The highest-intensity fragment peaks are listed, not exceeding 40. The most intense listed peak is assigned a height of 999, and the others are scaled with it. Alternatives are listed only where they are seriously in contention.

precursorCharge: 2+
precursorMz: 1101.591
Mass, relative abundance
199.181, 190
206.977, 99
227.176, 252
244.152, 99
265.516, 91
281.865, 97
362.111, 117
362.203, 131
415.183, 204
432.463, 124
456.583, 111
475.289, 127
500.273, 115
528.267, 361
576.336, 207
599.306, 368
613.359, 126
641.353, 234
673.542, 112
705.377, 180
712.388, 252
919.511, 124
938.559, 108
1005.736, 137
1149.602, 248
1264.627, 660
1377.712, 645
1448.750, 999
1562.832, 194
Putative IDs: {"LLIDDALALDTETLETLQSK": "99%"}
Chemical formula: C96H164N22O36
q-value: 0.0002
Protein match: Protein SQS1 (SQS1, P53866)
Position in protein: 539-558
Species: Saccharomyces cerevisiae
Observed mass: 2201.167 Da
Peaks accounted for:
199.18,a(2)
227.18,b(2)
362.20,y(3)
415.18,internal IDDA
475.29,y(4)
576.34,y(5)
613.36,a(6)
641.35,b(6)
705.38,y(6)
919.51,y(8)
938.56,b(9)
1149.60,y(10)
1264.63,y(11)
1377.71,y(12)
1448.75,y(13)

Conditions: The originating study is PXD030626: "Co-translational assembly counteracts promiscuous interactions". Sample: Saccharomyces cerevisiae. Conditions of this sample: material: affinity pull-down eluate. Peptides were generated by digestion with trypsin. Which instrument? Orbitrap Fusion Lumos. The peak lists were processed by MaxQuant, which moves fragments of known charge to their 1+ m/z.